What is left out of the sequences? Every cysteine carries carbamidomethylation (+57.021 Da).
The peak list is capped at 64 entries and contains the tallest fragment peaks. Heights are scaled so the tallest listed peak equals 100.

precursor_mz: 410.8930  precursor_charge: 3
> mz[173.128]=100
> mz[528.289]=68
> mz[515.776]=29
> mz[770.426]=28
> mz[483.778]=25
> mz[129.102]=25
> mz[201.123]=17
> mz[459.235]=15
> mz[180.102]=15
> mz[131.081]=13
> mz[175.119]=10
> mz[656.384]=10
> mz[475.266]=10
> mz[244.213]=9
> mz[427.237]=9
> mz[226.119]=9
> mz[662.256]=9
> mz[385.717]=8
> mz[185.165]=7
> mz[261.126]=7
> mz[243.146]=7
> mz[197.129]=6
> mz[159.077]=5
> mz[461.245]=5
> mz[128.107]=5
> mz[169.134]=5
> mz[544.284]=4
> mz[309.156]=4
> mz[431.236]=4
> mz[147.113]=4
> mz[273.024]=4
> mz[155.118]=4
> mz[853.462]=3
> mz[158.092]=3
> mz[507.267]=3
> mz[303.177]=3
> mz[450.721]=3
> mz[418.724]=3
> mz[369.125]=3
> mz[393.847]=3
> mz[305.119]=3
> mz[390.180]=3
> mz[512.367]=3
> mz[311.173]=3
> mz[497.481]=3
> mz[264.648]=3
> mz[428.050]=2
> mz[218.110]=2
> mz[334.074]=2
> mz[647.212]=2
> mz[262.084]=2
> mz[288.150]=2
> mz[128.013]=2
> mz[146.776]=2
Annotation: 158.092 (y1-NH3); 173.128 (a2); 175.119 (y1); 201.123 (b2); 226.119 (int(PQ)); 243.146 (int(NK)); 261.126 (int(LM[Oxidation])); 262.084 (int(M[Oxidation]N)); 264.648 (y4 2+); 303.177 (y2); 385.717 (y6 2+); 390.180 (int(M[Oxidation]NK)); 427.237 (y7-CH4SO 2+); 431.236 (y3); 450.721 (y7-NH3 2+); 459.235 (y7 2+); 461.245 (b4); 483.778 (y8-CH4SO 2+); 507.267 (y8-NH3 2+); 515.776 (y8 2+); 528.289 (y4); 656.384 (y5); 770.426 (y6); 853.462 (y7-CH4SO)
Call: TVLM[Oxidation]NKPQQR - firm
Formula: C51H91N17O16S
Error: +1.7 ppm
Intensity explained: 69%
Bond coverage: 8 of 9
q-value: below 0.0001
Protein: Rho-related protein racC (RACC, Q24816)
Observed mass: 1229.657 Da
Order not shown by the fragments: T1-V2

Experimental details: This one is from Entamoeba histolytica HM-1:IMSS. Conditions of this sample: strain: HM-1:IMSS; material: trophozoites; genotype: empty vector (pEhEx-HA mock); treatment: DSP crosslinking; medium: BIS medium; extract: anti-HA co-immunoprecipitation eluate. Digestion was done with trypsin. Mass spectrometer: Orbitrap Fusion Lumos.